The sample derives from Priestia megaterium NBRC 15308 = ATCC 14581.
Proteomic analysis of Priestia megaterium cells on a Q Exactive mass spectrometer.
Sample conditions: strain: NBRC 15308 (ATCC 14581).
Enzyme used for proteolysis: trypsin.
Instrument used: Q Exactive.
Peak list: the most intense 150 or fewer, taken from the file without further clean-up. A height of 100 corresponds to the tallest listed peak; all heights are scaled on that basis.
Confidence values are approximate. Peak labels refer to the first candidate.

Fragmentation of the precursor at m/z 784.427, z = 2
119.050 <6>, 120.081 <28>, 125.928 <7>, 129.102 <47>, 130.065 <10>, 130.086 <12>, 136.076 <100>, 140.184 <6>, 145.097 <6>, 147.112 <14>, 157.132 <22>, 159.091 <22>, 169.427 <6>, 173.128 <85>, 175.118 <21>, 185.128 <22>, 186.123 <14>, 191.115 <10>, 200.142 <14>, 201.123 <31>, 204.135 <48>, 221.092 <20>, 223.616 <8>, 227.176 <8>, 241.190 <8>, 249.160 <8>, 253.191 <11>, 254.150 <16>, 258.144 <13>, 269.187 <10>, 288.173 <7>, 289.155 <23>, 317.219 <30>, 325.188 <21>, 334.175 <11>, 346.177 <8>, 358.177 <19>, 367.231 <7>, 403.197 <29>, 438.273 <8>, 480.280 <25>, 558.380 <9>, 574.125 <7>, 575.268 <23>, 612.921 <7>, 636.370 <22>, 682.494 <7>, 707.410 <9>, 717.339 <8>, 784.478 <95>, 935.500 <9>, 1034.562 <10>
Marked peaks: 136.076 imm(Y), 173.128 a2, 204.135 y2, 129.102 y1-18, 201.123 b2, 317.219 y3, 403.197 b4-18, 480.280 y4, 636.370 y6, 221.092 internal-YG, 147.112 y1, 186.123 y2-18, 130.086 y1-17, 334.175 internal-LYG, 1034.562 y10, 935.500 y9, 707.410 y7, 346.177 b3-18
Candidates, best first:
  SLYGLVNNAGVYLGK (prob. 0.99)
Modified residues: none
Molecular formula: C72H114N18O21
Cleavages seen: 9 of 14
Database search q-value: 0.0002
Species: Priestia megaterium
Residues whose order the peaks leave open: S1-L2, Y3-L5, G10-V11